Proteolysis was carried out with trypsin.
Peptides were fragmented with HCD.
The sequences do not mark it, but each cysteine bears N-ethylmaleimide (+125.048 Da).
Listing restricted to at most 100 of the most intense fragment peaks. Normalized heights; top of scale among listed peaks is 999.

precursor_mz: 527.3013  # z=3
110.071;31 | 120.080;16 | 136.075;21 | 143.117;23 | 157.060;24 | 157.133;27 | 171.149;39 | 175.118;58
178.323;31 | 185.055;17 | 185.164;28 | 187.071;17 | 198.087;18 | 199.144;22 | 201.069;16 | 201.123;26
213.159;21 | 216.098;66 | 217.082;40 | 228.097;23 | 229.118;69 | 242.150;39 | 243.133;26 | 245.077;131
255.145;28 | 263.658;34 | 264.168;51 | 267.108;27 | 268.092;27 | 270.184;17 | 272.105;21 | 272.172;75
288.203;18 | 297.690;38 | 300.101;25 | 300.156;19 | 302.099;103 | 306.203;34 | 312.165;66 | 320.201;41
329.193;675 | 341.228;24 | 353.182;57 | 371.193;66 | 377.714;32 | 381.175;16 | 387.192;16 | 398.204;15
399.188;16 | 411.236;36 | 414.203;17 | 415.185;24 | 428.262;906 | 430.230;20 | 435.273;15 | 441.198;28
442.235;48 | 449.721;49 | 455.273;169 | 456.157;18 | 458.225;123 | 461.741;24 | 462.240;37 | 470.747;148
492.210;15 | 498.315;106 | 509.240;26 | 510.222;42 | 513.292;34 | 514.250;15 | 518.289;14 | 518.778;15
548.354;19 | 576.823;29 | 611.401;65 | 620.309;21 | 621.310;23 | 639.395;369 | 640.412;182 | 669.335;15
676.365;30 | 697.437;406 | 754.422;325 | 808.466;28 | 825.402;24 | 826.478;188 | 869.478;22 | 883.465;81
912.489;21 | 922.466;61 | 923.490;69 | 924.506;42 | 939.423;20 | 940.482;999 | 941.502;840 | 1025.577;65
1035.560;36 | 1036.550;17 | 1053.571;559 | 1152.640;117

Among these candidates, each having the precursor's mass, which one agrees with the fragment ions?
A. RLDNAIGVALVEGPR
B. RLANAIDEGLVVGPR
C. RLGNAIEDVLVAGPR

The answer is B. Count the b and y ions that match: 3 for A, 23 for B and 6 for C.

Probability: 99%
Fragment assignments:
171.149  internal-VV-CO
175.118  y1
185.164  internal-LV-CO
187.071  internal-EG
199.144  internal-VV
201.123  internal-ID-CO
213.159  internal-LV
217.082  internal-DE-CO
229.118  internal-ID
245.077  internal-DE
255.145  y2-NH3
263.658  b5++
264.168  y5++
270.184  internal-GLV
272.172  y2
300.156  internal-AID
302.099  internal-DEG
312.165  y3-NH3
320.201  b6++
329.193  y3
341.228  b3
377.714  b7++
411.236  y4-NH3
415.185  internal-IDEG
428.262  y4
442.235  b8++
455.273  b4
461.741  b9-H2O++
470.747  b9++
518.289  b10-H2O++
518.778  b10-NH3++
576.823  b11++
611.401  a6
639.395  b6
640.412  y6
697.437  y7
754.422  b7
808.466  y8-H2O
826.478  y8
883.465  b8
912.489  a9
922.466  b9-H2O
923.490  y9-H2O
940.482  b9
941.502  y9
1025.577  a10
1035.560  b10-H2O
1036.550  b10-NH3
1053.571  b10
1152.640  b11